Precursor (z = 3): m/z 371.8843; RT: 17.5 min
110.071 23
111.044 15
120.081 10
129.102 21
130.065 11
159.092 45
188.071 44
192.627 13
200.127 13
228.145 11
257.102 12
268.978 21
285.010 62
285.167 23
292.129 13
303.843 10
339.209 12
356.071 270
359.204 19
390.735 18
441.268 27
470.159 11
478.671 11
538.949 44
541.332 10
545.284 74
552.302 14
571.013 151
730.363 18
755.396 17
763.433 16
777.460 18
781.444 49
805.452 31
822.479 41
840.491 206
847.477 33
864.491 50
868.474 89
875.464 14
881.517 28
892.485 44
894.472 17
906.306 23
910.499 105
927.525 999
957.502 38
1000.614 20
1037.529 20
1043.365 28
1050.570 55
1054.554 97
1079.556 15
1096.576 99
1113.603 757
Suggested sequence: RRQSRRSPA
Confidence: about even
Fragment assignments:
  441.268 b3
  822.479 b6-H2O
  840.491 b6
  910.499 b7-NH3
  927.525 b7

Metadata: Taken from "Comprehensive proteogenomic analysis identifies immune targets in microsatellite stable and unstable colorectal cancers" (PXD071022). The sample was prepared from Homo sapiens. Recorded for this sample: material: primary tumor tissue (colon); clinical group: colorectal adenocarcinoma; extract: HLA class I peptides (W6/32 immunoprecipitation). The peptides under study were measured in the absence of a protease digestion step. Instrument: Orbitrap Ascend.